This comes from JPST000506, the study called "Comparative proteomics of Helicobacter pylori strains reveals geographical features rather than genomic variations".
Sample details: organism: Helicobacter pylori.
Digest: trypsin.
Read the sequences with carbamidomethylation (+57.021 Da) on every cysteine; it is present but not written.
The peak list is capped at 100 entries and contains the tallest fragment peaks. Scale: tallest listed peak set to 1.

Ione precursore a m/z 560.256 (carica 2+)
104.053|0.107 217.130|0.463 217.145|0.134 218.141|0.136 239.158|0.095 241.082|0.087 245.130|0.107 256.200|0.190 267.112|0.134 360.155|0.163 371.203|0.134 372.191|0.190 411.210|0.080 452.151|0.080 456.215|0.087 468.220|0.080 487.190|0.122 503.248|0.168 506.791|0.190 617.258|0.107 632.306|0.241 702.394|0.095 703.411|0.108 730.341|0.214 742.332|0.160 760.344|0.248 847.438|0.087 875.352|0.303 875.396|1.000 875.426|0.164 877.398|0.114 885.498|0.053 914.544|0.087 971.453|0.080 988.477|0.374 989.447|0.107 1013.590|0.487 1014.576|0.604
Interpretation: MLDQENQNK, very high
Molecular formula: C44H74N14O18S; Calculated mass: 1118.5026 Da; Matched intensity: 42%; Backbone bonds with an ion: 5 of 8; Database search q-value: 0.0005; Neutral mass: 1118.497 Da; Order not fixed by the main ion series: N6-K9
Peak labels:
875.40	y7
988.48	y8
760.34	y6
632.31	y5
372.19	y3-17
503.25	y4
360.16	b3
742.33	y6-18
371.20	y3-18
617.26	b5
104.05	M immonium
245.13	b2
971.45	y8-17